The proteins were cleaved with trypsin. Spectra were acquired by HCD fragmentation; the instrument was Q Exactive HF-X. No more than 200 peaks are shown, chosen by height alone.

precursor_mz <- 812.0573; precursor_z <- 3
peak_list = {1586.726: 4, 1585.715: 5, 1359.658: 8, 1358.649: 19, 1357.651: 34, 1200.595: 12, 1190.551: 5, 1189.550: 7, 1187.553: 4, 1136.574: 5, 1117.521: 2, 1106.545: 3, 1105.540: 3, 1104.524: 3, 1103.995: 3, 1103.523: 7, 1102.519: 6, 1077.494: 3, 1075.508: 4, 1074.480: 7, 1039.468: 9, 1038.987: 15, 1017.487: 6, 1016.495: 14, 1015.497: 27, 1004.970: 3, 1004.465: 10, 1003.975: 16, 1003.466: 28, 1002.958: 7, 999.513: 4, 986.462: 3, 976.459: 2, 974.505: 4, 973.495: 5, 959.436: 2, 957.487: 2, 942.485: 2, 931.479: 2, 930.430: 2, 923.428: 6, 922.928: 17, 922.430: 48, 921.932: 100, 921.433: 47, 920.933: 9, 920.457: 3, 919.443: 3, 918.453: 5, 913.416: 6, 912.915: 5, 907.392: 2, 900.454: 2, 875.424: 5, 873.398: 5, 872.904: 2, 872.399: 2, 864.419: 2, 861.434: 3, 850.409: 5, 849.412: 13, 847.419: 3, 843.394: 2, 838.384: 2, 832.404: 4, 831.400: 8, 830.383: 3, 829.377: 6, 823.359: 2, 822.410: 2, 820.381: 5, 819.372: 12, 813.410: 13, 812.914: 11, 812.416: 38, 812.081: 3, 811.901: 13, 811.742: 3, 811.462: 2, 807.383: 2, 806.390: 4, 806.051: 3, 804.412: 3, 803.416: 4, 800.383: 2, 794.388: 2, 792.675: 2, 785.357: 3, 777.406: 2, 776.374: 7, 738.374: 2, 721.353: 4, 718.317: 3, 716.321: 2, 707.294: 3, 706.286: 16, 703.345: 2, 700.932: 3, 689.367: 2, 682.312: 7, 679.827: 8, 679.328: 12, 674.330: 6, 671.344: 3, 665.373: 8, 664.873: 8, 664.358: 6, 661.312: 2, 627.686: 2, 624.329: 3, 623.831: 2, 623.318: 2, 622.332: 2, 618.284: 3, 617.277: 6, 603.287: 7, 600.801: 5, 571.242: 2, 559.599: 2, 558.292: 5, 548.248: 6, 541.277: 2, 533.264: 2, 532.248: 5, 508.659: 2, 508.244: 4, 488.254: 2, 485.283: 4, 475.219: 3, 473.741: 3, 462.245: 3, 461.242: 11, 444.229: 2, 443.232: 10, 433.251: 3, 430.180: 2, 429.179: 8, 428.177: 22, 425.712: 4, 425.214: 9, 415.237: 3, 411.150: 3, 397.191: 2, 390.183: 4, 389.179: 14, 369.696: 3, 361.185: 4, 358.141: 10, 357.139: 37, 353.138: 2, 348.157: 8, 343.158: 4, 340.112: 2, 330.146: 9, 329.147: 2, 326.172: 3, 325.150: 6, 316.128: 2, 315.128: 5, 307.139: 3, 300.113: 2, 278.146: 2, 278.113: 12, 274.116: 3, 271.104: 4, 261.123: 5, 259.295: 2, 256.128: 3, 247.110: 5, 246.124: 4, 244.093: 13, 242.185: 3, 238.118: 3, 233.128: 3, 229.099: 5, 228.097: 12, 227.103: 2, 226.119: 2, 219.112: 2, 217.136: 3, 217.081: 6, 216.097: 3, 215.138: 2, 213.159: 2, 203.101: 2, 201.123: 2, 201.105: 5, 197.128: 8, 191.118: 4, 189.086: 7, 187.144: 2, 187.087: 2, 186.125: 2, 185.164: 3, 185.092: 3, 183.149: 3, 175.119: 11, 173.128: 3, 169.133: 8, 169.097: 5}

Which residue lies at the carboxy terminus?
R (arginine).

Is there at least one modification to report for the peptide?
Yep: oxidation on M2.

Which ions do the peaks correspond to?
- y1, 175.119
- y4, 475.219
- y4²⁺, 238.118
- y5, 532.248
- y6, 603.287
- y7, 706.286
- y8, 819.372
- y9, 918.453
- y10, 1015.497
- y10²⁺, 508.244
- y11, 1102.519
- y12, 1189.550
- y14, 1357.651
- y14²⁺, 679.328
- y16, 1585.715
- b2, 247.110
- b3, 348.157
- b4, 461.242
- b5, 558.292
- b6, 721.353
- b7, 849.412
- b9, 1077.494
- y18-NH3²⁺, 930.430
- b3-H2O, 330.146
- b4-H2O, 443.232
- b6-H2O, 703.345
- b7-H2O, 831.400
- a2, 219.112
- prec-H2O³⁺, 806.051
- int. PAS, 256.128
- int. PASS, 343.158
- int. PYQ, 389.179
- int. PVICAG, 541.277
- int. PYQ M+1, 390.183
- b4 M+1, 462.245
- y14²⁺ M+1, 679.827
- y7 M+1, 707.294
- prec-H2O³⁺ M+1, 806.390
- y8 M+1, 820.381
- b7-H2O M+1, 832.404
- b7 M+1, 850.409
- y10 M+1, 1016.495
- y11 M+1, 1103.523
- y11 M+2, 1104.524
- y12 M+1, 1190.551
- y14 M+1, 1358.649
- y14 M+2, 1359.658
- y16 M+1, 1586.726

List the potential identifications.
  VM(ox)TIPYQPMPASSPVICAGGQDR: 0.99